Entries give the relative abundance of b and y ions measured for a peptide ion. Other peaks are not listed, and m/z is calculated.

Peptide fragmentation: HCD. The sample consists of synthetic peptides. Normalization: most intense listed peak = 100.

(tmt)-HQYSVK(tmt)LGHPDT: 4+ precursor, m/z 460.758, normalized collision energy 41
120.07;5 (y1)
184.12;16 (b1^2+)
235.09;14 (y2)
248.15;25 (b2^2+)
332.15;39 (y3)
367.23;100 (b1)
373.20;6 (b4^2+)
401.24;13 (b6^3+)
495.29;46 (b2)
601.36;28 (b6^2+)
657.90;9 (b7^2+)
658.35;10 (b3)
686.41;17 (b8^2+)
745.38;7 (b4)
844.45;6 (b5)

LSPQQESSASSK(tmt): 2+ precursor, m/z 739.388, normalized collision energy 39
201.12;4 (b2)
376.28;33 (y1)
426.23;2 (b4)
463.31;49 (y2)
526.77;2 (y8^2+)
550.34;86 (y3)
554.29;2 (b5)
590.80;1 (y9^2+)
621.38;62 (y4)
639.33;33 (y10^2+)
682.85;2 (y11^2+)
708.41;60 (y5)
795.44;100 (y6)
924.48;60 (y7)
1052.54;44 (y8)
1180.60;5 (y9)
1277.65;2 (y10)

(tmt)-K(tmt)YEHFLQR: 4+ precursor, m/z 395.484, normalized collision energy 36
175.12;35 (y1)
208.63;1 (y3^2+)
294.22;14 (b1^2+)
303.18;26 (y2)
339.54;6 (b4^3+)
350.70;3 (y5^2+)
375.75;22 (b2^2+)
416.26;50 (y3)
440.27;100 (b3^2+)
508.80;27 (b4^2+)
563.33;38 (y4)
582.33;2 (b5^2+)
587.43;4 (b1)
700.39;5 (y5)
750.49;2 (b2)
879.53;6 (b3)
992.49;1 (y7)

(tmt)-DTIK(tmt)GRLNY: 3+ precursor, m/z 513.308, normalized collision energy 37
182.08;14 (y1)
296.12;8 (y2)
345.20;45 (b1)
409.21;1 (y3)
446.24;46 (b2)
458.80;100 (b4^2+)
487.31;35 (b5^2+)
490.30;10 (y6^2+)
546.84;14 (y7^2+)
559.33;14 (b3)
565.36;7 (b6^2+)
597.36;92 (y8^2+)
621.90;10 (b7^2+)
622.33;8 (y5)
979.59;4 (y6)

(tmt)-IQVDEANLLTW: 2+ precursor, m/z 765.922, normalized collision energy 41
205.10;22 (y1)
306.14;19 (y2)
343.25;17 (b1)
471.31;42 (b2)
570.38;25 (b3)
685.41;62 (b4)
814.45;70 (b5)
885.49;57 (b6)
999.53;100 (b7)
1112.61;11 (b8)

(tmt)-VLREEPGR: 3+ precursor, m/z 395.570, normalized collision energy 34
165.10;14 (y3^2+)
175.12;59 (y1)
232.14;5 (y2)
299.72;22 (b3^2+)
329.19;100 (y3)
329.24;37 (b1)
364.24;11 (b4^2+)
428.76;67 (b5^2+)
442.32;22 (b2)
458.24;17 (y4)
477.28;9 (b6^2+)
505.80;32 (b7^2+)
587.28;21 (y5)

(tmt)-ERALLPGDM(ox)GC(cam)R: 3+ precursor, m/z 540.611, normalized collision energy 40
175.12;30 (y1)
258.16;30 (b2^2+)
270.11;17 (y4^2+)
293.68;19 (b3^2+)
335.15;3 (y2)
350.22;27 (b4^2+)
359.21;5 (b1)
392.17;20 (y3)
404.66;8 (y7^2+)
406.76;29 (b5^2+)
455.29;8 (b6^2+)
483.80;11 (b7^2+)
515.31;5 (b2)
539.21;7 (y4)
541.31;100 (b8^2+)
586.35;5 (b3)
614.83;2 (b9^2+)
643.34;2 (b10^2+)
711.25;6 (y6)
808.31;8 (y7)
812.52;18 (b5)
966.59;1 (b7)
1081.62;4 (b8)

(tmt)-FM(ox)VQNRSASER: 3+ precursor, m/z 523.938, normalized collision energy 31
175.12;5 (y1)
524.27;100 (b2)
549.26;2 (y5)
698.35;4 (b10^2+)

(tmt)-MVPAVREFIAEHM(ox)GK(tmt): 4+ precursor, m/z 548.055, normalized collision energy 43
359.20;7 (y4^2+)
361.21;34 (b1)
376.28;23 (y1)
433.30;100 (y2)
442.27;7 (b6^2+)
460.28;42 (b2)
506.79;15 (b7^2+)
537.30;6 (b12^3+)
557.33;2 (b3)
580.33;37 (y3)
628.37;17 (b4)
636.87;29 (b9^2+)
672.39;40 (b10^2+)
727.44;5 (b5)
736.91;57 (b11^2+)
805.44;2 (b12^2+)
1159.65;2 (b8)

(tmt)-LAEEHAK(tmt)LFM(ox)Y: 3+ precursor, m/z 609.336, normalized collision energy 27
182.08;4 (y1)
329.12;30 (y2)
343.25;4 (b1)
405.22;63 (b5^2+)
414.29;2 (b2)
440.74;32 (b6^2+)
476.18;16 (y3)
509.29;5 (y6^2+)
543.33;42 (b3)
577.82;18 (y7^2+)
589.27;7 (y4)
619.37;100 (b7^2+)
642.34;21 (y8^2+)
672.38;58 (b4)
675.91;79 (b8^2+)
742.38;4 (y10^2+)
749.45;74 (b9^2+)
809.44;11 (b5)
822.96;5 (b10^2+)
880.47;4 (b6)
946.53;25 (y5)
1017.56;26 (y6)

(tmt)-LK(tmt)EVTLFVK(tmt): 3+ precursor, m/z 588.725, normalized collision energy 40
343.25;28 (b1)
350.76;11 (b2^2+)
376.28;100 (y1)
415.28;98 (b3^2+)
464.82;52 (b4^2+)
475.34;51 (y2)
515.34;79 (b5^2+)
571.88;54 (b6^2+)
622.41;60 (y3)
645.42;31 (b7^2+)
694.95;10 (b8^2+)
711.46;9 (y8^2+)
735.50;26 (y4)
829.55;14 (b3)
836.54;31 (y5)
928.62;8 (b4)
935.61;8 (y6)
1029.67;12 (b5)
1064.66;9 (y7)
1142.75;12 (b6)